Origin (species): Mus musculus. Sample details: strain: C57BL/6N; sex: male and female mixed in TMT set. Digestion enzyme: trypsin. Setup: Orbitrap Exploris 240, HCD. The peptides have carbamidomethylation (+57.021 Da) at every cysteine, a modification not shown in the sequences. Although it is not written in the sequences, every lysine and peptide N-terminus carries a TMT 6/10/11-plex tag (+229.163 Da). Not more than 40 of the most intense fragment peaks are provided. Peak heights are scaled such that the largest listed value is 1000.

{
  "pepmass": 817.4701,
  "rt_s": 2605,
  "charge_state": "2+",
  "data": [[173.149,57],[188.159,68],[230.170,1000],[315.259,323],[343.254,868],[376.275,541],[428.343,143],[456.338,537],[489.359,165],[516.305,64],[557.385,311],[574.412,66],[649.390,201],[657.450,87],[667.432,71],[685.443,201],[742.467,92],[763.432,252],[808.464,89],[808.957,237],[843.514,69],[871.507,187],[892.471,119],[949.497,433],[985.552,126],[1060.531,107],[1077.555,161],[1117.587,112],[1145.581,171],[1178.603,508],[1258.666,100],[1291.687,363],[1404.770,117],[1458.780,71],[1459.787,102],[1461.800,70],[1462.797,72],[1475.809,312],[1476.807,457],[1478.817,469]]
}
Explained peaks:
| m/z | ion |
|---|---|
| 230.17 | tag ion |
| 315.26 | a1+ |
| 343.25 | b1+ |
| 376.28 | y1+ |
| 428.34 | a2+ |
| 456.34 | b2+ |
| 489.36 | y2+ |
| 557.39 | b3+ |
| 649.39 | y3+ |
| 657.45 | a4+ |
| 667.43 | b4-H2O+ |
| 685.44 | b4+ |
| 742.47 | b5+ |
| 763.43 | y4+ |
| 808.46 | p-H2O++ |
| 808.96 | p-NH3++ |
| 843.51 | a6+ |
| 871.51 | b6+ |
| 892.47 | y5+ |
| 949.50 | y6+ |
| 985.55 | b7+ |
| 1060.53 | y7-NH3+ |
| 1077.56 | y7+ |
| 1117.59 | a8+ |
| 1145.58 | b8+ |
| 1178.60 | y8+ |
| 1258.67 | b9+ |
| 1291.69 | y9+ |
Proposed peptides:
1. LITQGENCIK - secure, 99%
Modifications: only the fixed ones
Calculated monoisotopic mass: 1632.9275 Da
Explained intensity: 80%
Cleavages seen: 9 of 9
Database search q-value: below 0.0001
Species: Mus musculus
Neutral mass: 1632.926 Da